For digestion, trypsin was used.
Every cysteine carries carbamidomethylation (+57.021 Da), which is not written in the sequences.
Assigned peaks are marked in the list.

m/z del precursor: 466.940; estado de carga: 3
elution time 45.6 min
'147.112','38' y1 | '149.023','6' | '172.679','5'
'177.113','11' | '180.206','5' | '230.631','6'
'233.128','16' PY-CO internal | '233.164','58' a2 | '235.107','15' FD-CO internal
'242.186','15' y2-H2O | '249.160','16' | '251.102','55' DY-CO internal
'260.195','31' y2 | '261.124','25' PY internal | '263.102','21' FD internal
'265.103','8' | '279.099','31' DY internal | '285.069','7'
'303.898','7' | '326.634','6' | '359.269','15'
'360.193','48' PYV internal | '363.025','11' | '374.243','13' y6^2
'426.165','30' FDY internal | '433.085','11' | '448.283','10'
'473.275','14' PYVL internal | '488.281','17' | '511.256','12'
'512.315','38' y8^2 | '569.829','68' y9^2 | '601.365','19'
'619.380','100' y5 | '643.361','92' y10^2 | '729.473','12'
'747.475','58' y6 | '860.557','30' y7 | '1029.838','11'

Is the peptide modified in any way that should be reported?
No, there is none to report.

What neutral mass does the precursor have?
Take the m/z, subtract 1.00728, multiply what remains by 3, and you get 1397.798 Da.

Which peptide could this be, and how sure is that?
- LFDYLKPYVLK, 99%

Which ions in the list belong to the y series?
y1, y2, y5, y6, y7, y8, y9 and y10.

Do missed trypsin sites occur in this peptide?
The peptide contains none.